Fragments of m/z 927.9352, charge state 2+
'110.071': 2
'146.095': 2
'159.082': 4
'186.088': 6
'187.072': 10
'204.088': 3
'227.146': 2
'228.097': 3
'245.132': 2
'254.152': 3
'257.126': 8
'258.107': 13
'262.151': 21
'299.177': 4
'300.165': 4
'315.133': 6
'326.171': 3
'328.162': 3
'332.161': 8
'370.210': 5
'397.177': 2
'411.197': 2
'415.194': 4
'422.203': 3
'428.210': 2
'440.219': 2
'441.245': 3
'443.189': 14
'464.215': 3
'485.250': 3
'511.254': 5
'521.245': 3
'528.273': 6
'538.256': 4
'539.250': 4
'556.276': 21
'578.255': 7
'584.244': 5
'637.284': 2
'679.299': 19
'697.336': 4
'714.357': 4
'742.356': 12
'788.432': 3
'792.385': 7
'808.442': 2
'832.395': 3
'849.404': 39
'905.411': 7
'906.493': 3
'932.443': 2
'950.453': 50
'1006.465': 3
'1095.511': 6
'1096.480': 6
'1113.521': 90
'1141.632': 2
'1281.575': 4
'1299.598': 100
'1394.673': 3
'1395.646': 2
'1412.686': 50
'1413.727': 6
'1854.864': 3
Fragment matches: internal GQ at 186.09, b2 at 187.07, internal AGQ at 257.13, b3 at 258.11, y2 at 262.15, b4 at 315.13, internal AAGQ at 328.16, internal AGQL at 370.21, a5 at 415.19, b5 at 443.19, y4 at 464.22, internal GQLW at 485.25, b6-H2O at 538.26, b6-NH3 at 539.25, b6 at 556.28, y5 at 578.26, y6 at 679.30, a7 at 714.36, b7 at 742.36, y7 at 792.39, y8 at 849.40, b8 at 905.41, y9-H2O at 932.44, y9 at 950.45, b9 at 1006.47, y10-H2O at 1095.51, y10-NH3 at 1096.48, y10 at 1113.52, y11-H2O at 1281.58, y11 at 1299.60, y12-H2O at 1394.67, y12-NH3 at 1395.65, y12 at 1412.69, precursor at 1854.86
Hits:
1) DAAGQLWYTGLTNSDSR | 0.99
Modifications: none; Formula: C79H119N23O29; Theoretical neutral mass: 1853.8544 Da; Error: +0.8 ppm; Cleavages seen: 13 of 16; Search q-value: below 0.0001; Neutral mass: 1853.856 Da; Order not fixed by the main ion series: D1-A2, S14-D15, S16-R17

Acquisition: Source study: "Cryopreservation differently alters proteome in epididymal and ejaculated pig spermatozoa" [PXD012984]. Species of origin: Sus scrofa domesticus. Sample conditions: material: spermatozoa. Enzyme used for proteolysis: trypsin. Run on TripleTOF 5600.